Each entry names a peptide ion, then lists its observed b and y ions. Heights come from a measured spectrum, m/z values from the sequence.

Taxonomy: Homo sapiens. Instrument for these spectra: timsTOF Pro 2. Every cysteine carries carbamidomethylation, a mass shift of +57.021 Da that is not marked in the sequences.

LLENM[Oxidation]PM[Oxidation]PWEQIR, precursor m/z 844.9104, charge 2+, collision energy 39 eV
470.261 85 b_4
545.304 100 y_4
617.296 64 b_5
828.436 79 y_6
861.384 83 b_7
1072.524 80 y_8
1273.559 37 b_10

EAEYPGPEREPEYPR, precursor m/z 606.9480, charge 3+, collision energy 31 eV
330.130 23 b_3
435.235 43 y_3
615.299 29 y_10^2+
661.330 27 y_5
663.826 100 y_11^2+
745.357 19 y_12^2+
790.373 23 y_6
809.878 29 y_13^2+
845.397 21 y_14^2+
946.474 24 y_7

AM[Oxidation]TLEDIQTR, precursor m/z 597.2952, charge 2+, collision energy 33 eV
404.225 76 y_3
433.212 53 b_4
517.309 100 y_4
632.336 37 y_5
761.379 52 y_6
874.463 65 y_7
975.511 31 y_8